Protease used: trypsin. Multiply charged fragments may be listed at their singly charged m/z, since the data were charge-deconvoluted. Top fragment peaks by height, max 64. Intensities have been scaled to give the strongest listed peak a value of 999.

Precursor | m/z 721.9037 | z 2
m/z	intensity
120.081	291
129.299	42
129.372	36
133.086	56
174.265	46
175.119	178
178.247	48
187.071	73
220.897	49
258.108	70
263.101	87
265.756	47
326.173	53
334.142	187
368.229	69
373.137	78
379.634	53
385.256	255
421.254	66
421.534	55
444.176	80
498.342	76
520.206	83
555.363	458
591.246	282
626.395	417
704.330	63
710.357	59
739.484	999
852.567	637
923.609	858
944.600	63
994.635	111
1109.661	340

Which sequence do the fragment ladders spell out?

The neutral mass is 1441.793 Da for the 2+ precursor at m/z 721.9037.

Here is the y series, read from the C-terminus and starting from water plus a proton (19.018):
y1 175.119: +156.101 = R
y3 385.256: +210.137 = maybe L/I + P; order not shown
y4 498.342: +113.086 = L/I
y5 555.363: +57.021 = G
y6 626.395: +71.032 = A
y7 739.484: +113.089 = L/I
y8 852.567: +113.083 = L/I
y9 923.609: +71.042 = A
y10 994.635: +71.026 = A
y11 1109.661: +115.026 = D
From the last y ion to the whole peptide (MH+): 333.14 = maybe F + W; order not shown

For the b series, read from the N-terminus and start from a proton (1.007):
b(n) 187.071: +186.064 = maybe W, or A + D, or E + G; order not shown
b(n) 334.142: +147.071 = F
b(n) 520.206: +186.064 = maybe W, or A + D, or E + G; order not shown
b(n) 591.246: +71.040 = A
b(n) 704.330: +113.084 = L/I

Result: <186.064>FDAALLAGL<210.137>R, incomplete where a mass is shown. L = Leu or Ile.

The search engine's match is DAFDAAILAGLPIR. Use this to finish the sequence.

186.064 = DA (calculated 186.064)
210.137 = PI (calculated 210.137)
The peptide's calculated mass is 1441.793 Da.

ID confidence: 99%
Explained peaks:
739.484 → y7
923.609 → y9
852.567 → y8
555.363 → y5
626.395 → y6
1109.661 → y11
120.081 → Imm-F
591.246 → b6
385.256 → y3
334.142 → b3
175.119 → y1
994.635 → y10
263.101 → int(FD)
520.206 → b5
498.342 → y4
187.071 → b2
258.108 → int(DAA)
368.229 → y3-NH3
704.330 → b7